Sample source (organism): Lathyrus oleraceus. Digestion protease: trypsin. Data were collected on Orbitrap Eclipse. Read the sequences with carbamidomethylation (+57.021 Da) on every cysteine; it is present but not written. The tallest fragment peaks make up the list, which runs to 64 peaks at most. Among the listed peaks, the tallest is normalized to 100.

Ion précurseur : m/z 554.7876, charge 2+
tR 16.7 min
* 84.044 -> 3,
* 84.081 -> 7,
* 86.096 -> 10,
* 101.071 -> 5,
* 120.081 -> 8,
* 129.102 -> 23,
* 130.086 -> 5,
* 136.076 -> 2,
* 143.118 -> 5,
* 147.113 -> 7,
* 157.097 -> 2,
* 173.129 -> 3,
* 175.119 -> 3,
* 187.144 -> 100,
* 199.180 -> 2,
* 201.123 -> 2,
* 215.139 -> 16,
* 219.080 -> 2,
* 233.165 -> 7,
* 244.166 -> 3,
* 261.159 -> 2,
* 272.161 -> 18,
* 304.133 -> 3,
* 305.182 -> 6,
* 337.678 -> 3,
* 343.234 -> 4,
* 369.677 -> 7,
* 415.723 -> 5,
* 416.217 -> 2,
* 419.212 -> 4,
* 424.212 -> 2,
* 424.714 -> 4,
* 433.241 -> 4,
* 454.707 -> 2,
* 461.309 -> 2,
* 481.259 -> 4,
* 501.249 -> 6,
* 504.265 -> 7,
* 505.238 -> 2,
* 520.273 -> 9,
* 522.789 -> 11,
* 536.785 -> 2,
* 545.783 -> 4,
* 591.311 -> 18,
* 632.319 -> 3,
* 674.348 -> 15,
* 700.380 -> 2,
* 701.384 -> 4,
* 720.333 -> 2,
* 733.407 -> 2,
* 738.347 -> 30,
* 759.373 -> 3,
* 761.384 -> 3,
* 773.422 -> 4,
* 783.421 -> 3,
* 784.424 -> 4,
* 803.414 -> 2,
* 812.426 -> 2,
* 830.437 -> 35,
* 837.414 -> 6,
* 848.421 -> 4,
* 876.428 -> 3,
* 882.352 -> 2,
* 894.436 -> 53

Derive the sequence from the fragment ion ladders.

Since the precursor at m/z 554.7876 has charge 2+, its neutral mass is 1107.561 Da.

y ladder, read from the C-terminal end, beginning with water plus a proton (19.018):
y1 147.113: +128.095 = K
y3 305.182: +158.069 = a gap (could be A + S, or G + T, in either order)
y4 433.241: +128.059 = Q
y5 520.273: +87.032 = S
y6 591.311: +71.038 = A
y7 738.347: +147.036 = M(+15.99)
y8 837.414: +99.067 = V
y9 894.436: +57.022 = G
Step from the final y ion to the whole peptide (MH+): 214.13 = a gap (could be L/I + T, in either order)

b series, N-terminal residue first, counted from a proton (1.007):
b2 215.139: +214.132 = a gap (could be L/I + T, in either order)
b3 272.161: +57.022 = G

Putting the steps together: [214.132]GVM(+15.99)ASQ[158.069]K. This is not a full sequence.

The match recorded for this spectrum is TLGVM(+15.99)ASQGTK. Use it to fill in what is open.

214.132 = TL (calculated 214.132)
158.069 = GT (calculated 158.069)
Whole peptide: calculated 1107.559 Da, measured 1107.561.

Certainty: 0.99
Fragment assignments:
a2 187.144
y9 894.436
y9-CH4SO 830.437
y7 738.347
y1-H2O 129.102
b3 272.161
y6 591.311
b2 215.139
y7-CH4SO 674.348
prec-CH4SO++ 522.789
imm. L/I 86.096
y5 520.273
y7++ 369.677
imm. K-NH3 84.081
y1 147.113
y10++ 504.265
y8 837.414
y3 305.182
imm. Q 101.071
y1-NH3 130.086
y4 433.241
y8-CH4SO 773.422
y8++ 419.212
prec-H2O++ 545.783
imm. Q-NH3 84.044
int. GVM(+15.99) 304.133
y7-CH4SO++ 337.678
a3 244.166
y9-H2O 876.428
y7-H2O 720.333
int. GV 157.097
y4-NH3 416.217
int. M(+15.99)A 219.080